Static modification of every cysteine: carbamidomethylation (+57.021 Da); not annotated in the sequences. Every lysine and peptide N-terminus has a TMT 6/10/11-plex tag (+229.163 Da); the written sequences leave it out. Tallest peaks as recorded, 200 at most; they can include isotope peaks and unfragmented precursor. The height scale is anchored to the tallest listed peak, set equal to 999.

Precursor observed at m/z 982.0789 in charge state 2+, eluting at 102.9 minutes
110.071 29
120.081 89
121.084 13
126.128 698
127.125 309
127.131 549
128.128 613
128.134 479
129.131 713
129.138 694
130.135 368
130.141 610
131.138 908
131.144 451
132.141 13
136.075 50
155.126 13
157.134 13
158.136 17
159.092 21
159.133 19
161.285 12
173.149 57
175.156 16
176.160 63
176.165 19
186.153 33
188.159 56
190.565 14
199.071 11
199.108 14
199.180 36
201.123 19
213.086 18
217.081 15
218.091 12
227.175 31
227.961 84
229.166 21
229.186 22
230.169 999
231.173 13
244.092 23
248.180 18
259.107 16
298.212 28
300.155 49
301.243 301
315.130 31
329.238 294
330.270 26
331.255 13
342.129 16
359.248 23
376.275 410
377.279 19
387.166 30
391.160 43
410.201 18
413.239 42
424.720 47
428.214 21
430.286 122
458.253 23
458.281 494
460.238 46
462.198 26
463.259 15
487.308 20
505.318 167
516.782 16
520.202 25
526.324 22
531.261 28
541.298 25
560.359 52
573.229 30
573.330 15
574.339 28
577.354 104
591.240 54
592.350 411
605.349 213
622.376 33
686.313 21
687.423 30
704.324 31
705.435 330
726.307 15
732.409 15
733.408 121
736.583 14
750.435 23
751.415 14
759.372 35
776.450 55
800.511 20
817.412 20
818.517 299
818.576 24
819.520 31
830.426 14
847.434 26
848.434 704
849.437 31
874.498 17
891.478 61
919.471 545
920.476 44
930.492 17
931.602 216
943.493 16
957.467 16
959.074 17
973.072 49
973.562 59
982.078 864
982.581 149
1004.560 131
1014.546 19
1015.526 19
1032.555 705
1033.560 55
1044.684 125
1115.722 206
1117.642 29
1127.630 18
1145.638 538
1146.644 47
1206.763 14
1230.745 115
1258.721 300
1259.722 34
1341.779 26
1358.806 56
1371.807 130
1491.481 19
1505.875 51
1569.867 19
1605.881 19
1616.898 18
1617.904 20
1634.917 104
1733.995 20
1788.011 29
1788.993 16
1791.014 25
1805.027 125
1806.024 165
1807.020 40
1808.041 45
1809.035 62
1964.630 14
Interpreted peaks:
mz,ion
376.275,y1 +K
505.318,y2 +E
592.350,y3 +S
705.435,y4 +L
818.517,y5 +L
931.602,y6 +L
1044.684,y7 +L
1115.722,y8 +A
1230.745,y9 +D
1358.806,y10 +Q
1505.875,y11 +F
1634.917,y12 +E
329.238,b1 +V
458.281,b2 +E
605.349,b3 +F
733.408,b4 +Q
848.434,b5 +D
919.471,b6 +A
1032.555,b7 +L
1145.638,b8 +L
1258.721,b9 +L
1371.807,b10 +L
359.248,y1-NH3
487.308,y2-H2O
574.339,y3-H2O
687.423,y4-H2O
800.511,y5-H2O
1341.779,y10-NH3
1616.898,y12-H2O
1617.904,y12-NH3
830.426,b5-H2O
1014.546,b7-H2O
1015.526,b7-NH3
1127.630,b8-H2O
1569.867,b12-H2O
301.243,a1
430.286,a2
577.354,a3
891.478,a6
1004.560,a7
1117.642,a8
973.072,parent-H2O++
982.078,parent++
199.071,internal-SE-H2O
199.180,internal-LL-CO
201.123,internal-LS
217.081,internal-SE
227.175,internal-LL
244.092,internal-QD
298.212,internal-ALL
300.155,internal-DAL
315.130,internal-QDA
391.160,internal-FQD
413.239,internal-DALL
428.214,internal-QDAL
462.198,internal-FQDA
520.202,internal-EFQD
120.081,F immonium
230.169,cleaved tag
126.128,reporter
127.125,reporter
127.131,reporter
128.128,reporter
128.134,reporter
129.131,reporter
129.138,reporter
130.135,reporter
130.141,reporter
131.138,reporter
131.144,reporter
121.084,F immonium M+1
132.141,reporter M+1
231.173,cleaved tag M+1
377.279,y1 M+1
819.520,y5 M+1
849.437,b5 M+1
920.476,b6 M+1
982.581,parent++ M+1
1033.560,b7 M+1
1146.644,b8 M+1
1259.722,b9 M+1
ID: VEFQDALLLLSEK, 99%
Mods: only the fixed ones
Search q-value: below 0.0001
From protein: Heat shock protein 60A (Hsp60A, O02649)
Location: 233-245
Neutral mass: 1962.143 Da
Order not shown by the fragments: none

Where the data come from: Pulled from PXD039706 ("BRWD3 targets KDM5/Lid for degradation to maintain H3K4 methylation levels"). Sample organism: Drosophila melanogaster. Proteolytic enzyme: trypsin. The peptide ions were fragmented by HCD; the mass spectrometer was Orbitrap Fusion.